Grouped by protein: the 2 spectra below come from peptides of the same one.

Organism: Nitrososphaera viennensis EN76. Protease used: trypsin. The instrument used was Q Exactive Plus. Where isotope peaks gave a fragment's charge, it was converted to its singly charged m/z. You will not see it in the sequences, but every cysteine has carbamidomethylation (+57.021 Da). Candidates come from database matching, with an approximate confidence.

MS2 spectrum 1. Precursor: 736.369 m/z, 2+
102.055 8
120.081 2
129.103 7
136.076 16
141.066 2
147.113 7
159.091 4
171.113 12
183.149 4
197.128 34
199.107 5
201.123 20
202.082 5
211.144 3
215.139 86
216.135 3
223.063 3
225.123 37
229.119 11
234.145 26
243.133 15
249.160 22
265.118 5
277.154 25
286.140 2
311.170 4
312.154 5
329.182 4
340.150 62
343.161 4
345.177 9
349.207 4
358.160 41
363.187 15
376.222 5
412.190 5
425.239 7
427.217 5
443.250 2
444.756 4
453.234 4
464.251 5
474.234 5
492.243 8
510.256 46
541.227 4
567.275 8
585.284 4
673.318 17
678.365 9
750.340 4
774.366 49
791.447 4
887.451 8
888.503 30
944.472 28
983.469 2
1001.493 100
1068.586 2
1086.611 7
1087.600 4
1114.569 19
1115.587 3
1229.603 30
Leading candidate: ELDLGGITYFESK
Certainty: 0.99
Assignments: 102.06 = a1, 120.08 = immonium F, 129.10 = y1-H2O, 136.08 = immonium Y, 147.11 = y1, 171.11 = int LG, 201.12 = int LD-CO, 215.14 = a2, 216.14 = y2-H2O, 225.12 = b2-H2O, 229.12 = int LD, 234.15 = y2, 243.13 = b2, 265.12 = int TY, 286.14 = int DLG, 329.18 = int GGIT, 340.15 = b3-H2O, 343.16 = int DLGG, 345.18 = y3-H2O, 358.16 = b3, 363.19 = y3, 412.19 = int TYF, 453.23 = b4-H2O, 492.24 = y4-H2O, 510.26 = y4, 541.23 = int TYFE, 567.28 = b6-H2O, 585.28 = b6, 673.32 = y5, 774.37 = y6, 887.45 = y7, 944.47 = y8, 1001.49 = y9, 1114.57 = y10, 1229.60 = y11

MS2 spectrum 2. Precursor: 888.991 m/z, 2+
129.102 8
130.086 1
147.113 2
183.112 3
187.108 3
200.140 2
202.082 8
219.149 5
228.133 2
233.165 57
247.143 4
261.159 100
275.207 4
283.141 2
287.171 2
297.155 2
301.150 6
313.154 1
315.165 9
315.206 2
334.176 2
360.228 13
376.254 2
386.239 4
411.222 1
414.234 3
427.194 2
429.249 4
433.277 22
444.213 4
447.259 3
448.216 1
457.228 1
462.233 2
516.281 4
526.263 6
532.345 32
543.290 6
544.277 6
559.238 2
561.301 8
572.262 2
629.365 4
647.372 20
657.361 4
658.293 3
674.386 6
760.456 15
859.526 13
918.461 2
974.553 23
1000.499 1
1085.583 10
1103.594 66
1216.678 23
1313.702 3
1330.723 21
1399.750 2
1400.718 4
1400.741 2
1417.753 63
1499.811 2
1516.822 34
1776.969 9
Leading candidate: IFVSNIEDVIDVGTKK
Certainty: 0.99
Assignments: 129.10 = y1-H2O, 130.09 = y1-NH3, 147.11 = y1, 187.11 = int VS, 200.14 = int NI-CO, 202.08 = int SN, 219.15 = int FV-CO, 228.13 = int NI, 233.17 = a2, 247.14 = int FV, 261.16 = b2, 275.21 = y2, 283.14 = int VSN-H2O, 287.17 = int GTK, 297.16 = int SNI-H2O, 301.15 = int VSN, 315.17 = int SNI, 334.18 = int FVS, 360.23 = b3, 376.25 = y3, 386.24 = int VGTK, 414.23 = int VSNI, 429.25 = b4-H2O, 433.28 = y4, 447.26 = b4, 448.22 = int FVSN, 457.23 = int IEDV, 532.35 = y5, 543.29 = b5-H2O, 544.28 = b5-NH3, 561.30 = b5, 629.37 = y6-H2O, 647.37 = y6, 657.36 = b6-NH3, 674.39 = b6, 760.46 = y7, 859.53 = y8, 918.46 = b8, 974.55 = y9, 1000.50 = b9-NH3, 1085.58 = y10-H2O, 1103.59 = y10, 1216.68 = y11, 1313.70 = y12-NH3, 1330.72 = y12, 1399.75 = y13-H2O, 1400.72 = y13-NH3, 1417.75 = y13, 1516.82 = y14, 1776.97 = precursor

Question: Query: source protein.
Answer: Nitrogen regulatory protein P-II (NVIE_014550, A0A060HQ70).

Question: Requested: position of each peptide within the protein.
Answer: ELDLGGITYFESK (22-34), IFVSNIEDVIDVGTKK (93-108).

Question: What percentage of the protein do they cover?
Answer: They cover 25% of the protein, 29 of its 114 residues.